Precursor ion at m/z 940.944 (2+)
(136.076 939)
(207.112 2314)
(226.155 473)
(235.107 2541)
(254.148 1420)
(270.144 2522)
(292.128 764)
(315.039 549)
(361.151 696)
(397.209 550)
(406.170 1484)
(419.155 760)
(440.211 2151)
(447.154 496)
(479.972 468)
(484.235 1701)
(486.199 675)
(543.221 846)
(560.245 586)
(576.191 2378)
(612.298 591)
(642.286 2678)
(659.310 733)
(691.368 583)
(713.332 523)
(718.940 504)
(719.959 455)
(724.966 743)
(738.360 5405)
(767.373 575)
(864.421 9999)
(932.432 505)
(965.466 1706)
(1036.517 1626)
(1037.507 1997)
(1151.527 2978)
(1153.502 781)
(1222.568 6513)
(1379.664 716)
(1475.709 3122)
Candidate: AYGNPGVADATPPWSSYK
Est. probability: 99%
Theoretical neutral mass: 1879.8741 Da
Share of listed intensity explained: 83%
Protein's organism: Homo sapiens
Precursor neutral mass: 1879.873 Da
Stretches of unproven order: A1-Y2, P5-G6, P13-W14, S16-K18
Matched peaks:
(136.076 939) (immonium Y)
(207.112 2314) (a2+)
(226.155 473) (none)
(235.107 2541) (b2+)
(254.148 1420) (internal-PGV)
(270.144 2522) (internal-ATP)
(292.128 764) (b3+)
(315.039 549) (none)
(361.151 696) (internal-WSS)
(397.209 550) (y3+)
(406.170 1484) (b4+)
(419.155 760) (none)
(440.211 2151) (internal-PGVAD)
(447.154 496) (none)
(479.972 468) (none)
(484.235 1701) (y4+)
(486.199 675) (b5-NH3+)
(543.221 846) (b6-NH3+)
(560.245 586) (b6+)
(576.191 2378) (none)
(612.298 591) (none)
(642.286 2678) (b7-NH3+)
(659.310 733) (b7+)
(691.368 583) (none)
(713.332 523) (b8-NH3+)
(718.940 504) (none)
(719.959 455) (none)
(724.966 743) (none)
(738.360 5405) (y14++)
(767.373 575) (y6+)
(864.421 9999) (y7+)
(932.432 505) (precursor-NH3++)
(965.466 1706) (y8+)
(1036.517 1626) (y9+)
(1037.507 1997) (none)
(1151.527 2978) (y10+)
(1153.502 781) (none)
(1222.568 6513) (y11+)
(1379.664 716) (none)
(1475.709 3122) (y14+)

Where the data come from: Sampled organism(s): Homo sapiens. Precursor fragmentation: HCD.